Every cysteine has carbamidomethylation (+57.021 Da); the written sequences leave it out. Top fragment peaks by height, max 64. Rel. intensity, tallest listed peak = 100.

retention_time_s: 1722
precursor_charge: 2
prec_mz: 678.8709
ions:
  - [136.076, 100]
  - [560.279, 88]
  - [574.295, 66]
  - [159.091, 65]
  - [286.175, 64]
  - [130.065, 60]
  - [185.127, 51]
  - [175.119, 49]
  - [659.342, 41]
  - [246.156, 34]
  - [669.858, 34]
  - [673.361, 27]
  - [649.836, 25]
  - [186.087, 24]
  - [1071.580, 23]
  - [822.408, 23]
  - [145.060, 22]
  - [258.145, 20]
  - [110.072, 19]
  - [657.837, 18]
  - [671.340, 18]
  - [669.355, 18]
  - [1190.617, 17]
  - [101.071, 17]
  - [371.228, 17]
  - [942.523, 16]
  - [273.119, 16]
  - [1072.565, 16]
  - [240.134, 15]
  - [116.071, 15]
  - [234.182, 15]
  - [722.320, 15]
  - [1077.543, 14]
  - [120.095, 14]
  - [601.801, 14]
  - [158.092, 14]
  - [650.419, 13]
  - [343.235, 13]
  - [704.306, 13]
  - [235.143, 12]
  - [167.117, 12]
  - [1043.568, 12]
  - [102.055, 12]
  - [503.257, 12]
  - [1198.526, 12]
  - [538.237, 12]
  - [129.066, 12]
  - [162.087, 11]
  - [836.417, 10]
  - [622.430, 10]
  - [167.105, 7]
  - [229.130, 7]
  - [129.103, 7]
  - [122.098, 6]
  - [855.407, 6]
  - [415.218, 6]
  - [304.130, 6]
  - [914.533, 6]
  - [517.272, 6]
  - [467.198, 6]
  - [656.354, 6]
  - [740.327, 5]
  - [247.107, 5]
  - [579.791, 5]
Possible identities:
  R[Label:13C(6)15N(4)]ISGLIYEETR[Label:13C(6)15N(4)] - 99%
Calculated mass: 1355.7312 Da | Intensity explained: 33% | Bonds covered: 6 of 10 | From protein: Histone H4 (H4C1, P62805) | Position in protein: 46-56 | Taxon: Homo sapiens | Order not fixed by the main ion series: S3-I6, Y7-E8
Peak labels:
102.055  imm(E)
136.076  imm(Y)
167.117  y1-H2O
185.127  y1
240.134  internal ISG-H2O
258.145  internal ISG
286.175  y2
371.228  internal ISGL
415.218  y3
622.430  a6
650.419  b6
669.858  parent-H2O^2+
914.533  a8
942.523  b8
1043.568  a9
1071.580  b9
1077.543  y9
1190.617  y10

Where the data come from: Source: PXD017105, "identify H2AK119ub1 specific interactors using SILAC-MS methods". Species of origin: Homo sapiens. SILAC-labelled 293T nuclear extract; pull-down with biotinylated H2A or H2AK119ub1 mononucleosomes on streptavidin beads; light and heavy eluates combined, in-gel digested; nano-LC-MS/MS on Easy nLC 1000 with Q Exactive. Experimental condition: strain: HEK293T; material: nuclear extract pull-down; extract: mononucleosome pull-down, in-gel digest; bait: H2AK119ub1 mononucleosome and unmodified H2A mononucleosome mixed. Protease: trypsin. Acquired on Q Exactive with HCD.